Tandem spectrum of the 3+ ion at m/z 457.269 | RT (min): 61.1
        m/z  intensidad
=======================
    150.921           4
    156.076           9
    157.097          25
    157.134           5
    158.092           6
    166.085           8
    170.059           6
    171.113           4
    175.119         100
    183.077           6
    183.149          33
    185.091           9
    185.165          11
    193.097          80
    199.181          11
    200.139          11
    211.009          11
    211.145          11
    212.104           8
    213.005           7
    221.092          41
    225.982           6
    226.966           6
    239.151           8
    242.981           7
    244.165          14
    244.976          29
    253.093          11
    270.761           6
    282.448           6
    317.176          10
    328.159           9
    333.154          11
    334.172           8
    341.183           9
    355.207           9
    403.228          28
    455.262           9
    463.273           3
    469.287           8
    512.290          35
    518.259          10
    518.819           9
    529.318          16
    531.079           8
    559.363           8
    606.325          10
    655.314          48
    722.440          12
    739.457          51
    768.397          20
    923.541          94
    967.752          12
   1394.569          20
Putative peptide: GYLIPSPLPTRR 98%
Mods: none | Formula: C63H104N18O16 | Calculated mass: 1368.7878 Da | Share of listed intensity explained: 55% | Bonds covered: 6 of 11 | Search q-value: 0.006 | Precursor neutral mass: 1368.785 Da | Residues the ladder does not order: G1-Y2, P5-S6, P7-L8, P9-R11
Assigned peaks: [(157.097, "PS-CO internal"), (158.092, "y1-NH3"), (175.119, "y1"), (183.149, "IP-CO internal"), (185.091, "PS internal"), (193.097, "a2"), (211.145, "IP internal"), (221.092, "b2"), (334.172, "b3"), (355.207, "PTR internal"), (512.290, "y4-NH3"), (518.819, "y9++"), (529.318, "y4"), (739.457, "y6"), (923.541, "y8")]

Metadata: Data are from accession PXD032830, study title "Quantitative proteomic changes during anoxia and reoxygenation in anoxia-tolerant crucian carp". The peptides come from proteins digested with trypsin. Measurements were performed with Q Exactive as the instrument.